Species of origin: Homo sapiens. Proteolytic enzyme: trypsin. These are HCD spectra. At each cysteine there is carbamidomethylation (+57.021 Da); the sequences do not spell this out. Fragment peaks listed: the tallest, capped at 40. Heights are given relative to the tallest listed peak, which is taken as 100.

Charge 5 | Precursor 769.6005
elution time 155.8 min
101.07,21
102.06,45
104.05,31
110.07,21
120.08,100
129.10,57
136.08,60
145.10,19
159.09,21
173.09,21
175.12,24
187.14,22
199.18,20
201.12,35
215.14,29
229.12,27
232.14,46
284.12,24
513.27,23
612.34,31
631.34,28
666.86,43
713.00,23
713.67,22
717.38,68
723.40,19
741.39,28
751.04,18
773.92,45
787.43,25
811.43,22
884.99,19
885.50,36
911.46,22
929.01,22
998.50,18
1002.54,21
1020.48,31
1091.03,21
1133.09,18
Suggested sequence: RLDQVEQELNELRETEGGTVLTATTSELEAINKR selected as M+1 0.85
PTMs: none
Molecular formula: C160H272N48O61
Source protein: Structural maintenance of chromosomes protein 3 (SMC3, Q9UQE7)
Protein positions: 839-872
Protein's organism: Homo sapiens
Order not fixed by the main ion series: R1-Q4, Q7-E8, N10-G17, G18-V20, T24-K33
Ions assigned:
101.07,21 (immonium Q)
102.06,45 (immonium E)
104.05,31 (?)
110.07,21 (?)
120.08,100 (?)
129.10,57 (?)
136.08,60 (?)
145.10,19 (?)
159.09,21 (?)
173.09,21 (?)
175.12,24 (y1)
187.14,22 (?)
199.18,20 (?)
201.12,35 (?)
215.14,29 (?)
229.12,27 (?)
232.14,46 (?)
284.12,24 (?)
513.27,23 (b4)
612.34,31 (b5)
631.34,28 (y11++)
666.86,43 (y12++)
713.00,23 (?)
713.67,22 (?)
717.38,68 (y13++)
723.40,19 (?)
741.39,28 (b6)
751.04,18 (?)
773.92,45 (y14++)
787.43,25 (?)
811.43,22 (?)
884.99,19 (?)
885.50,36 (?)
911.46,22 (y25+++)
929.01,22 (?)
998.50,18 (b8)
1002.54,21 (?)
1020.48,31 (b17++)
1091.03,21 (b19-NH3++)
1133.09,18 (?)